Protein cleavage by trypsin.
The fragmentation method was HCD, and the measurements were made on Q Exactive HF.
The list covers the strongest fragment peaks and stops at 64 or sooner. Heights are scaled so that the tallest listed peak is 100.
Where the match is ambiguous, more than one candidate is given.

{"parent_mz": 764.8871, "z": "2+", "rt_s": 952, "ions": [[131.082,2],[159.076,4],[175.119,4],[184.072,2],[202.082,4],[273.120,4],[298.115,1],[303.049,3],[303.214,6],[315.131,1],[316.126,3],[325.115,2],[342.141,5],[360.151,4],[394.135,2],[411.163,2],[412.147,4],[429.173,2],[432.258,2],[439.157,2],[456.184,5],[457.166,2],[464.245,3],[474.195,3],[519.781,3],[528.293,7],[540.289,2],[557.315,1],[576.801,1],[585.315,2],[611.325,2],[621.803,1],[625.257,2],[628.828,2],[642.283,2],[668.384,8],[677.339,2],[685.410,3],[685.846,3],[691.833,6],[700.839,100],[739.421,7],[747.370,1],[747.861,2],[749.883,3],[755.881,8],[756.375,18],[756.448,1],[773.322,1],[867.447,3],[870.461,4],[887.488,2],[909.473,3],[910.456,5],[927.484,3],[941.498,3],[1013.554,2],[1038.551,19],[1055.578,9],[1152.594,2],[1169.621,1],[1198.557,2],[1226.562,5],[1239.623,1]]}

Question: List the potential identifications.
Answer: SANSNPAMAPRERK
Chance of being right: 0.99

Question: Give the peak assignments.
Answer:
1038.551 → y9-NH3
756.375 → p-NH3^2
1055.578 → y9
668.384 → y5-NH3
755.881 → p-H2O^2
528.293 → y9^2
739.421 → y6-NH3
303.214 → y2
691.833 → b13^2
1226.562 → b12
456.184 → b5-H2O
342.141 → b4-H2O
360.151 → b4
159.076 → b2
273.120 → b3
870.461 → y7-NH3
202.082 → internal-NS
685.410 → y5
474.195 → b5
685.846 → y12^2
316.126 → internal-NSN
519.781 → y9-NH3^2
941.498 → y8-NH3
131.082 → a2
1152.594 → y10-NH3
457.166 → b5-NH3
432.258 → y3
625.257 → b7-NH3
1198.557 → a12
677.339 → y12-NH3^2
887.488 → y7
628.828 → y11^2
585.315 → y10^2
184.072 → internal-NS-H2O
642.283 → b7
756.448 → y6
1169.621 → y10
576.801 → y10-NH3^2
1239.623 → y11-NH3
298.115 → internal-NSN-H2O
773.322 → b8